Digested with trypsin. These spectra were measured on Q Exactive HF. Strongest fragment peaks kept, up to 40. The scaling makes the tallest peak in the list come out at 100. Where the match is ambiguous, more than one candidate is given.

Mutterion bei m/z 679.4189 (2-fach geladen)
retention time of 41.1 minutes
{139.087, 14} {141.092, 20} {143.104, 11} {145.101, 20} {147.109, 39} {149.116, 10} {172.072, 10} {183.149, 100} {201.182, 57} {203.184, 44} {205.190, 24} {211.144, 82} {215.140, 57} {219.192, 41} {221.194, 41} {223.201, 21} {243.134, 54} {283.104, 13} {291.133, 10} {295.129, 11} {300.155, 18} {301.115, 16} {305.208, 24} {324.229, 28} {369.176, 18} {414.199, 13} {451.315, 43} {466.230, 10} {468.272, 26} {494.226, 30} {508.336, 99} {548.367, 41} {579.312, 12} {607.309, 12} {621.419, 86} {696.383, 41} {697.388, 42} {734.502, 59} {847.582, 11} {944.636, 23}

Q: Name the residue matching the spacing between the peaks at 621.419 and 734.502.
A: The spacing comes out at 113.083. That corresponds to leucine or isoleucine (L/I), residue mass 113.084.

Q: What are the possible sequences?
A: {"LEGNPIILGK(itraq8)": "99%"}

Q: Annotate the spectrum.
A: [(215.140, "a_2"), (243.134, "b_2"), (300.155, "b_3"), (305.208, "tag ion"), (414.199, "b_4"), (451.315, "y_1"), (494.226, "b_5-NH3"), (508.336, "y_2"), (607.309, "b_6-NH3"), (621.419, "y_3"), (734.502, "y_4"), (847.582, "y_5"), (944.636, "y_6")]

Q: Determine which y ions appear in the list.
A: y1, y2, y3, y4, y5 and y6.

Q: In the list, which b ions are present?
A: b2, b3 and b4.